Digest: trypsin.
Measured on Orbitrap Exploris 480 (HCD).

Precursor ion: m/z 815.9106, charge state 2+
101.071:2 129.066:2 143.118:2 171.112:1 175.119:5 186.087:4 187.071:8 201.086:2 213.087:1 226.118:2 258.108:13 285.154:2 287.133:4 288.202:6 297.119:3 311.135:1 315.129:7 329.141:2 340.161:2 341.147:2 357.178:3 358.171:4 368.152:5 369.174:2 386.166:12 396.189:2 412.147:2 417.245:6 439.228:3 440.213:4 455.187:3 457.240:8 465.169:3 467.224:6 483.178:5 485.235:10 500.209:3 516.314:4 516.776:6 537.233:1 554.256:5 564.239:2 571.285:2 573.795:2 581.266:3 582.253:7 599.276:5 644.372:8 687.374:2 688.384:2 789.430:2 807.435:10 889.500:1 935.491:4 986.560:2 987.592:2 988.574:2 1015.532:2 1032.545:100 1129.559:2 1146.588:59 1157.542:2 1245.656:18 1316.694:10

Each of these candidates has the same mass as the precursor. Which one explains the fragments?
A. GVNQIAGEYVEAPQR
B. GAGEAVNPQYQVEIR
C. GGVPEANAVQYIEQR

B.

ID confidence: 99%
Fragment annotation: 175.119 (y1), 288.202 (y2), 417.245 (y3), 516.314 (y4), 644.372 (y5), 807.435 (y6), 935.491 (y7), 1032.545 (y8), 516.776 (y8 2+), 1146.588 (y9), 573.795 (y9 2+), 1245.656 (y10), 1316.694 (y11), 129.066 (b2), 186.087 (b3), 315.129 (b4), 386.166 (b5), 485.235 (b6), 599.276 (b7), 789.430 (y6-H2O), 1129.559 (y9-NH3), 297.119 (b4-H2O), 368.152 (b5-H2O), 467.224 (b6-H2O), 581.266 (b7-H2O), 582.253 (b7-NH3), 101.071 (a2), 287.133 (a4), 358.171 (a5), 457.240 (a6), 571.285 (a7), 143.118 (internal AV-CO), 171.112 (internal AV), 187.071 (internal GE), 201.086 (internal EA), 226.118 (internal PQ), 258.108 (internal AGE), 285.154 (internal AVN), 340.161 (internal NPQ), 357.178 (internal QVE), 439.228 (internal VNPQ)